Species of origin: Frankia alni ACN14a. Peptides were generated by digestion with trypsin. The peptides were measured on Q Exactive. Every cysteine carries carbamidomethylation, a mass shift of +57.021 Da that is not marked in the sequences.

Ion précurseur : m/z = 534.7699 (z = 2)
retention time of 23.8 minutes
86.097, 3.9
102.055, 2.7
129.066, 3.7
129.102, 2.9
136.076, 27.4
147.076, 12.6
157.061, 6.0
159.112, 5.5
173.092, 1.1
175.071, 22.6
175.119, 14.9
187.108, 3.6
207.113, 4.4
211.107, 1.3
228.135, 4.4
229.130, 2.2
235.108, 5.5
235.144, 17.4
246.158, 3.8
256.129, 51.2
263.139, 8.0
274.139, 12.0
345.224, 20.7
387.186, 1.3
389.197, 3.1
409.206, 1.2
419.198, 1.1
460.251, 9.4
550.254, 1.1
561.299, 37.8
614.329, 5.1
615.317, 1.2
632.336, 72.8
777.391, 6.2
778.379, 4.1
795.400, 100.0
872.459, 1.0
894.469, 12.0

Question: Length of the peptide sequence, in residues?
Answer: It has 10 residues.

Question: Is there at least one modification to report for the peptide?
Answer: No reportable modification.

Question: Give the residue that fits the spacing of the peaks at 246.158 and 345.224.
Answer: The spacing of 99.066 matches valine (V), whose residue mass is 99.068.

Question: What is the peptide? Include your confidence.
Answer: SSVYATDVAR
How sure: 99%

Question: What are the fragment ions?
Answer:
136.076 → Y immonium
147.076 → a2
157.061 → b2-H2O
159.112 → SV-CO internal
173.092 → AT internal
175.071 → b2
175.119 → y1
187.108 → SV internal
207.113 → YA-CO internal
229.130 → y2-NH3
235.108 → YA internal
235.144 → VY-CO internal
246.158 → y2
256.129 → b3-H2O
263.139 → VY internal
274.139 → b3
345.224 → y3
387.186 → ATDV internal
389.197 → y7-H2O++
460.251 → y4
561.299 → y5
614.329 → y6-H2O
632.336 → y6
777.391 → y7-H2O
778.379 → y7-NH3
795.400 → y7
894.469 → y8